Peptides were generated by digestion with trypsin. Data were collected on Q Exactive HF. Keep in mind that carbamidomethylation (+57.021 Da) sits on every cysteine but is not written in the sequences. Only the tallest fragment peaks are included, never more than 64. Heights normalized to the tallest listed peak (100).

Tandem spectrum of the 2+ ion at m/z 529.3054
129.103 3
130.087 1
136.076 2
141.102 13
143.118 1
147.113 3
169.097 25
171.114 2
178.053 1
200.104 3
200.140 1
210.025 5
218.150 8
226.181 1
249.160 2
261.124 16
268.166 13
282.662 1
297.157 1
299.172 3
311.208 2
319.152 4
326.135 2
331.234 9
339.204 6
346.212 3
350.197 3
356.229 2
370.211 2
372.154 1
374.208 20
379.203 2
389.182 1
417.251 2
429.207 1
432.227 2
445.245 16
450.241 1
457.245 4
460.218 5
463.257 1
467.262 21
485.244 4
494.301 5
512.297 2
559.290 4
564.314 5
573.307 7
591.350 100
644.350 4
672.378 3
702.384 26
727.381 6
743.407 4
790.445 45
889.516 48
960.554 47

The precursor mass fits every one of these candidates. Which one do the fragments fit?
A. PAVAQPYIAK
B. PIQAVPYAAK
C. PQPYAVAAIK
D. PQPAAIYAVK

Option A, PAVAQPYIAK. b and y ions matched to peaks: 14 for A, 4 for B, 4 for C and 2 for D.

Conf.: very strong, 99%
Identified fragments: y1 147.113, y2 218.150, y3 331.234, y4 494.301, y5 591.350, y7 790.445, y8 889.516, y9 960.554, b2 169.097, b3 268.166, b4 339.204, b5 467.262, b6 564.314, b7 727.381, y1-H2O 129.103, y1-NH3 130.087, y2-H2O 200.140, y6-NH3 702.384, a2 141.102, a4 311.208, AV-CO internal 143.118, AV internal 171.114, AQ internal 200.104, PY internal 261.124, AQP internal 297.157, VAQ internal 299.172, AVAQ internal 370.211, PYI internal 374.208, QPY internal 389.182, PYIA internal 445.245, AQPY internal 460.218, imm. Y 136.076